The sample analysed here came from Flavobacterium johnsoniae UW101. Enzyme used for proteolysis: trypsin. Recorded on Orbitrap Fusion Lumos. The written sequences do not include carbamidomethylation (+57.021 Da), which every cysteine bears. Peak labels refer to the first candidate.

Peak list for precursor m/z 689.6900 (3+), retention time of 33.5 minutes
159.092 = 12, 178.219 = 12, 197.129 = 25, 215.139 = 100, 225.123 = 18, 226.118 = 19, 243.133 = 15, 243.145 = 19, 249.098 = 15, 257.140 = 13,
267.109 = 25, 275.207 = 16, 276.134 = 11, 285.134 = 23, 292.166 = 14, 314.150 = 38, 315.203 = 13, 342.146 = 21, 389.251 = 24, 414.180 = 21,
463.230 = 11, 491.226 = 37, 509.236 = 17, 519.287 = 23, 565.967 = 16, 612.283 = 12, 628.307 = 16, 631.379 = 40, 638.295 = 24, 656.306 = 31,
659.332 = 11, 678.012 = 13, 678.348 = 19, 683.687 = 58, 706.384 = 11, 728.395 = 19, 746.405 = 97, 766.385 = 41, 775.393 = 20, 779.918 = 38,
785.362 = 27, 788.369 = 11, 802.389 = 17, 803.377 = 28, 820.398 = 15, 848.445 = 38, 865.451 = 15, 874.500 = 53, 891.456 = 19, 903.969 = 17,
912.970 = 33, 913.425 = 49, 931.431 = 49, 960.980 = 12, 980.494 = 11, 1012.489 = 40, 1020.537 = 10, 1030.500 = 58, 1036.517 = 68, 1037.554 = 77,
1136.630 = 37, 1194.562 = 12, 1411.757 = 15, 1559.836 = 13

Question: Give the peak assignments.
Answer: [(215.14, "a2"), (746.41, "y6"), (1037.55, "y8"), (1030.50, "b8"), (683.69, "precursor-H2O³⁺"), (874.50, "y7"), (913.43, "b7-H2O"), (931.43, "b7"), (766.39, "b12-H2O²⁺"), (631.38, "y5"), (1012.49, "b8-H2O"), (779.92, "y12²⁺"), (848.45, "y13²⁺"), (491.23, "b4-H2O"), (1136.63, "y9"), (912.97, "y14²⁺"), (656.31, "b5"), (803.38, "b6"), (785.36, "b6-H2O"), (267.11, "int(EH)"), (389.25, "y3"), (638.30, "b5-H2O"), (285.13, "int(HF)"), (519.29, "y8²⁺"), (414.18, "int(EHF)"), (775.39, "b12²⁺"), (243.15, "int(NK)"), (728.40, "y6-H2O"), (225.12, "b2-H2O"), (509.24, "b4"), (903.97, "y14-H2O²⁺"), (275.21, "y2"), (565.97, "y13³⁺"), (628.31, "a5"), (249.10, "int(EH-H2O)"), (243.13, "b2"), (1411.76, "y11"), (292.17, "int(YK)"), (257.14, "int(HF-CO)"), (960.98, "b15²⁺"), (276.13, "int(FQ)"), (706.38, "y11²⁺"), (1020.54, "y8-NH3")]

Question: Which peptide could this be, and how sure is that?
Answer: EIEHFFQVYKDLENKK 0.99